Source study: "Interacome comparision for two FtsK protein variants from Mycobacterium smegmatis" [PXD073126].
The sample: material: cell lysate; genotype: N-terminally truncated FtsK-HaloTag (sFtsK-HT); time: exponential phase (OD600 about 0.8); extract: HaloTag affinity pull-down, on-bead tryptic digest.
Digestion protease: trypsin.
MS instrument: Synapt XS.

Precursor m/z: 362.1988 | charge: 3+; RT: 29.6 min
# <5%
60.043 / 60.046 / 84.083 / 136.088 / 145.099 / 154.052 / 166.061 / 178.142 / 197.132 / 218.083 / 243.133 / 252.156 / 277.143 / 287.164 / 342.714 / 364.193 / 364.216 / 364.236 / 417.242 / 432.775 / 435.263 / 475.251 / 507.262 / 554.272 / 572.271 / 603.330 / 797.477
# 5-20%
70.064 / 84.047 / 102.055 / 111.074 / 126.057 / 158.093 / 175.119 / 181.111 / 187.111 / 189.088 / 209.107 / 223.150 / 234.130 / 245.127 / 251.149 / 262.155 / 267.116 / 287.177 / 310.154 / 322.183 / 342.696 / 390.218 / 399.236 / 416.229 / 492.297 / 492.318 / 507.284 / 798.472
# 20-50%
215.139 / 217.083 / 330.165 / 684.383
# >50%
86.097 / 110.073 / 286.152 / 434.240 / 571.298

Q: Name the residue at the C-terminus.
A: Arginine, written R.

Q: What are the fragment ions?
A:
175.119,y1
262.155,y2
434.240,y4
571.298,y5
286.152,y5 2+
684.383,y6
342.696,y6 2+
797.477,y7
399.236,y7 2+
507.284,y9 2+
158.093,y1-NH3
245.127,y2-NH3
416.229,y4-H2O
209.107,y4-NH3 2+
554.272,y5-NH3
277.143,y5-H2O 2+
189.088,int. TS
215.139,int. EL-CO
217.083,int. SE
243.133,int. EL
310.154,int. HAT
364.236,int. LLH
86.097,imm L/I
102.055,imm E
110.073,imm H

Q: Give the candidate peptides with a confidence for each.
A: ASELLHATSR
Confidence: 99%

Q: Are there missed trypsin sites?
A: No site was missed.

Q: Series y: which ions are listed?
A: y1, y2, y4, y5, y6, y7 and y9.